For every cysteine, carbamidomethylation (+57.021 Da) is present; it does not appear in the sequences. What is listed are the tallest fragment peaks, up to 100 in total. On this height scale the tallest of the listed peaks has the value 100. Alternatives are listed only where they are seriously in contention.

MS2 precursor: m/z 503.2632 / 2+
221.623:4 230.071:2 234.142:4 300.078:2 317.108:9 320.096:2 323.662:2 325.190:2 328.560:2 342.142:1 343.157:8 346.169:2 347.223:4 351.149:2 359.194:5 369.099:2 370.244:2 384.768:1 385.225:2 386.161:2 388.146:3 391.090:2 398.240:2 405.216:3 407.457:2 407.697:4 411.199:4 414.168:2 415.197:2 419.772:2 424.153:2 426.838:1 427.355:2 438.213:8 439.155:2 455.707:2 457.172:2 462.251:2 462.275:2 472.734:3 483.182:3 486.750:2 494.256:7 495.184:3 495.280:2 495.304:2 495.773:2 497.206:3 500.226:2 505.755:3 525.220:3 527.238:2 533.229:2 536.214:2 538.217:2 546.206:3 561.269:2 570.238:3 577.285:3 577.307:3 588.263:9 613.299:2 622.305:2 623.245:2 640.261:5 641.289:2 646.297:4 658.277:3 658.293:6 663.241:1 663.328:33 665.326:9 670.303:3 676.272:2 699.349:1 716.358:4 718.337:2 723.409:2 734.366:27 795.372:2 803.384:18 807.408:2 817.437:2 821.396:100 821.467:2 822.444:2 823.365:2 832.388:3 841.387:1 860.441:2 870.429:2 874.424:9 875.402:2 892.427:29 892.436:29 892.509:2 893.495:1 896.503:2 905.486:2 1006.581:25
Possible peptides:
- IASASNDLSK (firm, 99%)
Chemical formula: C41H72N12O17
Monoisotopic mass: 1004.5138 Da
Bonds covered: 7 of 9
Species: Caulobacter vibrioides
Measured neutral mass: 1004.512 Da
Order not fixed by the main ion series: S5-N6, S9-K10
Fragment annotation: 234.142 (y2); 317.108 (int SND); 323.662 (y6-NH3++); 325.190 (b4-H2O); 343.157 (int NDL); 347.223 (y3); 388.146 (int ASND); 411.199 (y8++); 438.213 (y9-NH3++); 462.251 (y4); 494.256 (precursor-H2O++); 527.238 (b6-NH3); 641.289 (b7-H2O); 646.297 (y6-NH3); 663.328 (y6); 716.358 (y7-H2O); 734.366 (y7); 803.384 (y8-H2O); 821.396 (y8); 841.387 (b9-H2O); 874.424 (y9-H2O); 875.402 (y9-NH3); 892.436 (y9)

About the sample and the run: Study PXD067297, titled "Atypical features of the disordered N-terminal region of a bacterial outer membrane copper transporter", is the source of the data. In terms of species, the sample is from Caulobacter vibrioides NA1000. Experimental condition: strain: NA1000; medium: PYE. Protease: trypsin. The instrument in this experiment was timsTOF Pro.